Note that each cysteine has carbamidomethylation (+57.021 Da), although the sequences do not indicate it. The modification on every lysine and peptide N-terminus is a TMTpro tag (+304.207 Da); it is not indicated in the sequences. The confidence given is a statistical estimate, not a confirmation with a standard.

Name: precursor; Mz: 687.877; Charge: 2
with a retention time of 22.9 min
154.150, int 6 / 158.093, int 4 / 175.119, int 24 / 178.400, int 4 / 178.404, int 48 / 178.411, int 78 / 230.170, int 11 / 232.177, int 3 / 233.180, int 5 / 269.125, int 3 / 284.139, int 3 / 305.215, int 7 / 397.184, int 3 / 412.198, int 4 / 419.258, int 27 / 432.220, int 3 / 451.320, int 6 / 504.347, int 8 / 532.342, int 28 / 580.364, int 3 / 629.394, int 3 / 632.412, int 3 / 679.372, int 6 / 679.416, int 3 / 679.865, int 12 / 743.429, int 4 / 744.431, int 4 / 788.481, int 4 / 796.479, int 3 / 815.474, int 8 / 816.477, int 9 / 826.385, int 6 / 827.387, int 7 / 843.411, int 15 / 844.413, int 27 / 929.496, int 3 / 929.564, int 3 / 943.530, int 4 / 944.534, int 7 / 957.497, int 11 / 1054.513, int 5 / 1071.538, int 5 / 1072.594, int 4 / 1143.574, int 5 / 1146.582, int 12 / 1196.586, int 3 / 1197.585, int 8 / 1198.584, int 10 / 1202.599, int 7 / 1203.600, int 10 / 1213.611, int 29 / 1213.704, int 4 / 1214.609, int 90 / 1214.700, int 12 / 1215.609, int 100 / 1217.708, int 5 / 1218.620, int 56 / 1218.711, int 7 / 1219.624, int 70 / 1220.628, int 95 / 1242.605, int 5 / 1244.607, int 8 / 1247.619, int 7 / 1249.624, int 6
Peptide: NLPWQQER
Conf.: probable, 90%
Close rivals: none
Explained intensity: 14%
Protein match: Transport and Golgi organization protein 1 homolog (MIA3, Q5JRA6)
Organism: Homo sapiens
Peak annotations: y1-NH3 (158.093); y1 (175.119); intact tag (305.215); b1 (419.258); y3 (432.220); a2 (504.347); b2 (532.342); b3 (629.394); b4 (815.474); y6-NH3 (826.385); y6 (843.411); b5 (943.530)

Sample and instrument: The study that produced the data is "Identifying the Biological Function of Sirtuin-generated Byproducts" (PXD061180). The sample was taken from Homo sapiens. Experimental condition: strain: HCT116; material: cell lysate; extract: soluble fraction after 48-58 °C heat gradient; multiplexed treatments: water control, O-acetyl-ADP-ribose, ADP-ribose, nicotinamide, NAD, AMP (1 mM each). Enzyme: trypsin. Measured on Orbitrap Fusion Lumos (HCD).